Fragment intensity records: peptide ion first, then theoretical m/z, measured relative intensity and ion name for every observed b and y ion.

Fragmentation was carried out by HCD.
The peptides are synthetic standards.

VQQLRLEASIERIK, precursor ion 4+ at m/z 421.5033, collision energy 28
147.1128: 10 y1; 208.6526: 6 y3++; 228.1343: 30 b2
260.1969: 2 y2; 273.1739: 3 y4++; 313.1927: 3 b5++
329.7159: 16 y5++; 373.2320: 29 y6++; 405.5787: 9 y10+++
408.7505: 25 y7++; 416.2980: 12 y3; 434.2560: 4 b7++
443.2734: 20 y11+++; 469.7745: 3 b8++; 473.2718: 5 y8++
485.9596: 100 y12+++; 528.6458: 58 y13+++; 529.8138: 6 y9++
545.3406: 73 y4; 607.8644: 16 y10++; 658.4246: 32 y5
664.4064: 33 y11++; 728.4357: 15 y12++; 745.4567: 38 y6
816.4938: 22 y7; 945.5364: 2 y8

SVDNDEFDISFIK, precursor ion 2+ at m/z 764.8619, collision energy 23
147.1128: 23 y1; 187.1077: 64 b2; 260.1969: 18 y2
302.1347: 25 b3; 407.2653: 16 y3; 416.1776: 9 b4
494.2973: 61 y4; 531.2045: 16 b5; 557.2768: 1 y9++
607.3813: 16 y5; 614.2982: 3 y10++; 660.2471: 7 b6
671.8117: 33 y11++; 721.3459: 5 y12++; 722.4083: 35 y6
807.3156: 3 b7; 869.4767: 59 y7; 922.3425: 8 b8
998.5193: 36 y8; 1035.4265: 7 b9; 1113.5463: 32 y9
1122.4586: 3 b10; 1227.5892: 26 y10; 1342.6161: 100 y11
1382.6111: 3 b12

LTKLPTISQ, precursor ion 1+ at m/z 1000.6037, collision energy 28
234.1084: 9 y2; 343.2340: 15 b3; 347.1925: 9 y3
456.3181: 54 b4; 545.2930: 100 y5; 553.3708: 9 b5
654.4185: 14 b6; 658.3770: 10 y6; 767.5026: 11 b7